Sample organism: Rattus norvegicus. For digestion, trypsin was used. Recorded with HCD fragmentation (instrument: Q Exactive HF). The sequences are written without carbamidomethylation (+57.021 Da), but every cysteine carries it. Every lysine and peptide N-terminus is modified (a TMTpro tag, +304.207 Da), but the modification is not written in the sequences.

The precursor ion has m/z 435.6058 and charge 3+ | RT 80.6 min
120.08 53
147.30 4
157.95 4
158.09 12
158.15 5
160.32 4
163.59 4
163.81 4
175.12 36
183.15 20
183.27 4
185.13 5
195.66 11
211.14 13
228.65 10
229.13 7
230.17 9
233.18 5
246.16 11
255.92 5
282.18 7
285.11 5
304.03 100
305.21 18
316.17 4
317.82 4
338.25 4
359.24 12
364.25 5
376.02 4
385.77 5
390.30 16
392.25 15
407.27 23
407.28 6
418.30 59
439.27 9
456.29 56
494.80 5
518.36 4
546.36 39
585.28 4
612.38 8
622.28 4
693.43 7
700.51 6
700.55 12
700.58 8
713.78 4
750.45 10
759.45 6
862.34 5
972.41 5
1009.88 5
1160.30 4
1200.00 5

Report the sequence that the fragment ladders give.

Precursor record: m/z 435.6058 | charge 3+ | neutral mass 1303.796 Da.

y ions in order from the C-terminus, measured from water plus a proton (19.018):
y1 175.12: +156.10 = R
y2 246.16: +71.04 = A
y3 359.24: +113.08 = L/I
y4 456.29: +97.05 = P
y? 612.38: +156.09 = perhaps R, or G + V (order unknown)
y? 759.45: +147.07 = F
From the final y ion to the full peptide (MH+): 545.35 = perhaps L/I + Q, after taking off the terminal +304.21 (order unknown)

Series: b; read from: N-terminus; start: a proton (1.007):
b1 418.30: +417.29 = L/I with the terminal +304.21
b2 546.36: +128.06 = Q
b3 693.43: +147.07 = F
b4 750.45: +57.02 = G

The complement of y 456.29 lies 99.07 from b 750.45: V

The match is IQFGVPLAR (calculated mass 1303.794 Da). Note that the steps do not separate L from I.

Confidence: 99%
Annotated peaks:
ion	m/z
Imm-F	120.08
y1-NH3	158.09
y1	175.12
int PL-CO	183.15
int LA	185.13
int PL	211.14
y4 2+	228.65
y2-NH3	229.13
y2	246.16
int PLA	282.18
tag ion	305.21
y3	359.24
a1	390.30
b1	418.30
y4-NH3	439.27
y4	456.29
a2	518.36
b2	546.36
y6	612.38
b3	693.43
b4	750.45
y7	759.45